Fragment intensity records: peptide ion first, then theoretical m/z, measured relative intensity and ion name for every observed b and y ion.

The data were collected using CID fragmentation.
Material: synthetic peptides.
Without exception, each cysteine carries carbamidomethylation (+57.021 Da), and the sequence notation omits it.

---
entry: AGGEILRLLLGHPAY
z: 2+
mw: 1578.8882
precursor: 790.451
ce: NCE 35
mz: [253.118, 350.171, 487.230, 544.251, 615.870, 633.390, 657.336, 664.396, 697.399, 699.914, 770.420, 810.483, 883.504, 923.567, 1036.651, 1039.605, 1093.673, 1152.689, 1230.732]
intensity: [2, 32, 2, 14, 37, 3, 11, 13, 5, 54, 3, 3, 3, 21, 48, 6, 30, 3, 100]
ion: ["y2", "y3", "y4", "y5", "b12++", "y11++", "y6", "b13++", "b7", "b14++", "y7", "b8", "y8", "b9", "b10", "y9", "b11", "y10", "b12"]

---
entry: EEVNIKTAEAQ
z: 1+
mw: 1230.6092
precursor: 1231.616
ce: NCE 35
mz: [358.161, 472.204, 519.241, 585.288, 647.336, 713.383, 760.420, 814.430, 874.463, 885.468, 973.531, 1014.510, 1085.547, 1102.574]
intensity: [1, 7, 2, 37, 45, 10, 17, 34, 16, 47, 28, 91, 100, 10]
ion: ["b3", "b4", "y5", "b5", "y6", "b6", "y7", "b7", "y8", "b8", "y9", "b9", "b10", "y10"]

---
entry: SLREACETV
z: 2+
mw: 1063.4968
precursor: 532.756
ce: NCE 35
mz: [201.123, 219.134, 348.177, 357.224, 359.171, 423.692, 432.698, 474.216, 486.267, 489.240, 508.207, 557.304, 708.287, 717.335, 846.377, 864.388, 947.425]
intensity: [2, 10, 3, 8, 1, 5, 3, 100, 2, 9, 10, 11, 3, 11, 24, 5, 9]
ion: ["b2", "y2", "y3", "b3", "b6++", "b7++", "y7++", "b8++", "b4", "y8++", "y4", "b5", "y6", "b6", "b7", "y7", "b8"]

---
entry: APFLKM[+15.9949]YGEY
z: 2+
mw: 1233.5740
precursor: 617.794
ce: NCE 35
mz: [182.081, 311.124, 316.166, 368.145, 403.673, 429.250, 434.225, 460.215, 462.736, 527.257, 531.209, 533.749, 557.345, 582.276, 678.244, 704.380, 806.339, 867.443, 919.423, 924.465, 1053.507, 1066.491]
intensity: [12, 4, 13, 3, 1, 17, 4, 1, 5, 100, 7, 40, 9, 71, 7, 4, 36, 18, 20, 19, 36, 21]
ion: ["y1", "y2", "b3", "y3", "y6++", "b4", "b7++", "y7++", "b8++", "b9++", "y4", "y8++", "b5", "y9++", "y5", "b6", "y6", "b7", "y7", "b8", "b9", "y8"]

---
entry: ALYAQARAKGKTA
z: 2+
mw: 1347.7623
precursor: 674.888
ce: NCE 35
mz: [319.198, 348.192, 376.219, 419.229, 465.778, 501.296, 504.314, 515.793, 547.287, 575.351, 579.841, 582.828, 618.325, 630.365, 639.370, 731.452, 774.426, 802.489, 845.463, 930.548, 973.558, 1001.585, 1030.579, 1158.674, 1164.648]
intensity: [1, 5, 9, 4, 3, 6, 3, 6, 2, 4, 100, 34, 3, 15, 17, 6, 8, 11, 5, 9, 39, 9, 7, 2, 4]
ion: ["y3", "b3", "y4", "b4", "y9++", "y10++", "y5", "b10++", "b5", "y6", "b11++", "y11++", "b6", "b12++", "y12++", "y7", "b7", "y8", "b8", "y9", "b9", "y10", "b10", "b11", "y11"]

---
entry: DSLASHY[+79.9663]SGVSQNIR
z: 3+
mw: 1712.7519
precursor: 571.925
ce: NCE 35
mz: [175.119, 201.627, 203.066, 265.656, 288.203, 309.172, 316.150, 358.706, 387.187, 402.246, 427.658, 430.733, 471.174, 474.219, 499.684, 530.305, 549.219, 552.248, 592.735, 611.278, 617.337, 620.777, 656.764, 664.293, 699.812, 713.785, 716.405, 756.354, 770.327, 773.426, 799.870, 854.308, 860.458, 941.340, 998.362, 1097.430]
intensity: [5, 1, 3, 2, 7, 34, 5, 13, 8, 28, 3, 2, 8, 2, 10, 28, 83, 6, 27, 2, 100, 3, 9, 31, 79, 10, 5, 34, 19, 9, 2, 2, 1, 4, 28, 20]
ion: ["y1", "y3++", "b2", "y4++", "y2", "y5++", "b3", "y6++", "b4", "y3", "b7++", "y8++", "b8++", "b5", "b9++", "y4", "b10++", "y9++", "b11++", "b6", "y5", "y10++", "b12++", "y11++", "y12++", "b13++", "y6", "y13++", "b14++", "y7", "y14++", "b7", "y8", "b8", "b9", "b10"]

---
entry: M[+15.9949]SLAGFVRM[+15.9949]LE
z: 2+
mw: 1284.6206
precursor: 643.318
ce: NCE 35
mz: [235.075, 261.145, 332.178, 348.159, 408.180, 419.196, 439.731, 469.742, 476.217, 513.249, 526.284, 564.281, 569.800, 623.286, 663.349, 722.354, 810.418, 867.439, 878.455, 938.476, 1025.491, 1051.560, 1138.593]
intensity: [22, 8, 1, 36, 10, 24, 3, 6, 8, 49, 18, 78, 96, 21, 39, 22, 24, 100, 18, 89, 15, 18, 7]
ion: ["b2", "y2", "y5++", "b3", "y3", "b4", "b8++", "y8++", "b5", "b9++", "y9++", "y4", "y10++", "b6", "y5", "b7", "y6", "y7", "b8", "y8", "b9", "y9", "y10"]

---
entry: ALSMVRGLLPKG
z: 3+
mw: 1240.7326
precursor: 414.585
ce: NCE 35
mz: [185.128, 272.160, 301.187, 329.689, 358.200, 370.742, 403.201, 420.277, 485.797, 519.810, 529.313, 584.377, 585.855]
intensity: [14, 1, 2, 2, 1, 2, 3, 5, 7, 1, 100, 1, 2]
ion: ["b2", "b3", "y3", "b6++", "b7++", "y7++", "b4", "y8++", "y9++", "b10++", "y10++", "y6", "y11++"]

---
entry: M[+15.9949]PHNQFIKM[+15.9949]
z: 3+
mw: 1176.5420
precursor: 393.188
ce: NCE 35
mz: [166.053, 248.602, 277.654, 294.148, 312.632, 341.683, 382.154, 386.166, 398.705, 407.232, 467.234, 496.197, 506.755, 515.761, 554.301, 624.256]
intensity: [30, 7, 11, 37, 44, 7, 93, 11, 4, 100, 7, 7, 37, 48, 52, 15]
ion: ["y1", "b4++", "y4++", "y2", "b5++", "y5++", "b3", "b6++", "y6++", "y3", "y7++", "b4", "b8++", "y8++", "y4", "b5"]

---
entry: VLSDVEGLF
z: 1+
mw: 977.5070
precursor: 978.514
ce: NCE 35
mz: [415.219, 465.234, 514.287, 643.330, 700.351, 766.362, 813.435]
intensity: [3, 1, 7, 10, 27, 3, 100]
ion: ["b4", "y4", "b5", "b6", "b7", "y7", "b8"]